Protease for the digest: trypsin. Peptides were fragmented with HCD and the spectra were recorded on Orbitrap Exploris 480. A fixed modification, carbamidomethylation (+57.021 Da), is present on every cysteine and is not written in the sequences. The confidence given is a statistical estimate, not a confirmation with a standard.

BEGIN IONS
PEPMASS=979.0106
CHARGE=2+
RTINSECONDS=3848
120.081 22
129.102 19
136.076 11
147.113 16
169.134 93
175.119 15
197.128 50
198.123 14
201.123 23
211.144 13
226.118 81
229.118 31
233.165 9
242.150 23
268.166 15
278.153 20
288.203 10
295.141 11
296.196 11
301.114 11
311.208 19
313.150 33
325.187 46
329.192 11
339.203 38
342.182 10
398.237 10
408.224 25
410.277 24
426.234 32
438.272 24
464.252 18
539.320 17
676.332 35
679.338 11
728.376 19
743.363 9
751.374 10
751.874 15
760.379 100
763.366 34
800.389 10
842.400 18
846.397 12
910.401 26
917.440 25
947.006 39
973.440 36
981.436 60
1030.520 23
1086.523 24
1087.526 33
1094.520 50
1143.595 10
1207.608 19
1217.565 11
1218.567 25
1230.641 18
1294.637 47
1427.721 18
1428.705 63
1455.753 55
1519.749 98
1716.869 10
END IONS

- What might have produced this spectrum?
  {"AGIPVPQSIIAM[Oxidation]SPDSVMK": "confident"}

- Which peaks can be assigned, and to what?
    129.102 y1-18
  147.113 y1
  242.150 b3
  268.166 GIP internal
  278.153 y2
  295.141 PQS-18 internal
  311.208 a4
  313.150 PQS internal
  325.187 VPQ internal
  339.203 b4
  410.277 a5
  426.234 PQSI internal
  438.272 b5
  464.252 y4
  539.320 PQSII internal
  676.332 y6
  728.376 y14-64^2
  751.374 y14-18^2
  751.874 y14-18^2 isotope
  760.379 y14^2
  763.366 y7
  846.397 y8-64
  910.401 y8
  917.440 y9-64
  947.006 parent-64^2
  981.436 y9
  1030.520 y10-64
  1094.520 y10
  1207.608 y11
  1230.641 y12-64
  1294.637 y12
  1455.753 y14-64
  1519.749 y14

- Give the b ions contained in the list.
  b3, b4 and b5.

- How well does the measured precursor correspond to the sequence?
  Theoretical m/z = 979.0103, thus error = +0.3 ppm.

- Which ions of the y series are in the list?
  y1, y2, y4, y6, y7, y8, y9, y10, y11, y12 and y14.